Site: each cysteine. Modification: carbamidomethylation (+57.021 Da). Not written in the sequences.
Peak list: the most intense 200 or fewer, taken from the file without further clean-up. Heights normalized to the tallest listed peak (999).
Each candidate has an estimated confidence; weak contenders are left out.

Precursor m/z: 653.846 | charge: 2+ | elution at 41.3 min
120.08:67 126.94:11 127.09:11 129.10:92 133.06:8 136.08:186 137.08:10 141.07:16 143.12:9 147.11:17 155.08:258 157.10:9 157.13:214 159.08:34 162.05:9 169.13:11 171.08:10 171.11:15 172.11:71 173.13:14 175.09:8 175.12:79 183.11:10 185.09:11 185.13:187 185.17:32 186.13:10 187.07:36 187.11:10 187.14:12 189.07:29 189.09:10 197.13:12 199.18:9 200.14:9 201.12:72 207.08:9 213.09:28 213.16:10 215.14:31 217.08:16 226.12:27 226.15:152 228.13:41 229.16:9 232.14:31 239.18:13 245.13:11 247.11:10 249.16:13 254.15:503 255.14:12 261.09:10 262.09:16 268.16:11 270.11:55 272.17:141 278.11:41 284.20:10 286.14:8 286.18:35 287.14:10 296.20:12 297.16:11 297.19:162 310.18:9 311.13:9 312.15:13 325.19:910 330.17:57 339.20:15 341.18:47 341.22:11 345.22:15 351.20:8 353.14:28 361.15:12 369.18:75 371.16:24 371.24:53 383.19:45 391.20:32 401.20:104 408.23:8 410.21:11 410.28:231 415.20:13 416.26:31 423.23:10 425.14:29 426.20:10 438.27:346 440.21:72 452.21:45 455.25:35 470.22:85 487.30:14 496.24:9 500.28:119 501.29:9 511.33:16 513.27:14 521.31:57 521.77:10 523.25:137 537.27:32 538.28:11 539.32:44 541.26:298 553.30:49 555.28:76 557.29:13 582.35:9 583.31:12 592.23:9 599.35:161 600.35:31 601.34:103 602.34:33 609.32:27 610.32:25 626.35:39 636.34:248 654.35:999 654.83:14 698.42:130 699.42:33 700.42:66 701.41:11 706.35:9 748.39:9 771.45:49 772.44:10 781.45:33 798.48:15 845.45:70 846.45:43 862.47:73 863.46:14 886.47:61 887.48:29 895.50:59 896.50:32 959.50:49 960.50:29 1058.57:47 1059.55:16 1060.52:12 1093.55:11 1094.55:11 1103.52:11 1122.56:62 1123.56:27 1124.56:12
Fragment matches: 136.08 (immonium Y); 137.08 (immonium Y isotope); 157.13 (a2); 175.12 (y1); 185.13 (b2); 255.14 (y2-NH3); 272.17 (y2); 361.15 (int(NM(ox)V)); 371.24 (y3); 391.20 (int(IYN)); 423.23 (y7 2+); 500.28 (y4); 501.29 (y4 isotope); 599.35 (y5); 600.35 (y5 isotope); 609.32 (y10-H2O 2+); 698.42 (y6); 699.42 (y6 isotope); 781.45 (y7-CH4SO); 845.45 (y7); 846.45 (y7 isotope); 895.50 (y8-CH4SO); 959.50 (y8); 960.50 (y8 isotope); 1058.57 (y9-CH4SO); 1122.56 (y9); 1123.56 (y9 isotope); 1124.56 (y9 2nd isotope)
Rank 1: AIYNM(ox)VVEVPR [very strong]
Modifications: oxidation on M5
Elemental formula: C58H95N15O17S
Intensity explained: 21%
Cleavages seen: 9 of 10
Measured neutral mass: 1305.677 Da

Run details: Enzymatic digestion was performed using trypsin. Note that fragmentation was by HCD.